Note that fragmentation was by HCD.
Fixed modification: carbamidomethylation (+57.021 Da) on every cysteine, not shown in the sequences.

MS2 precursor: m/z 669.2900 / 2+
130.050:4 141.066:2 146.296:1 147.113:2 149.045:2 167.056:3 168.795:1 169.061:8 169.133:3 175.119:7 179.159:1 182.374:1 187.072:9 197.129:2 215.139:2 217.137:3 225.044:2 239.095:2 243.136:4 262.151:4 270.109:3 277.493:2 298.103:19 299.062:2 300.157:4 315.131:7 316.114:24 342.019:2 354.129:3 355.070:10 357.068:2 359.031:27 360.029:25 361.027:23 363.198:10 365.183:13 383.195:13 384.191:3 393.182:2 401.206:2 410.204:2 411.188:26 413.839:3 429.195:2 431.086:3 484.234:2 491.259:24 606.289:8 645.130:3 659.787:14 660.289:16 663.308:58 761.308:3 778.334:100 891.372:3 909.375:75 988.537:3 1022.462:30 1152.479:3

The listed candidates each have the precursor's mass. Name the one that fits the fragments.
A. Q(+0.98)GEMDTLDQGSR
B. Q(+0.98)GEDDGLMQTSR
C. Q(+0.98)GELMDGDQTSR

C, sequence Q(+0.98)GELMDGDQTSR. The counts of b and y ions that match are 5 for A, 7 for B and 12 for C.

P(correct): 99%
Annotated peaks: b2-18 (169.061), y1 (175.119), b2 (187.072), internal EL-28 (215.139), internal EL (243.136), y2 (262.151), b3-18 (298.103), internal GEL (300.157), b3 (316.114), y3 (363.198), a4 (401.206), b4-18 (411.188), b4 (429.195), y4 (491.259), y5 (606.289), y6 (663.308), y7-17 (761.308), y7 (778.334), y8-18 (891.372), y8 (909.375), y9 (1022.462)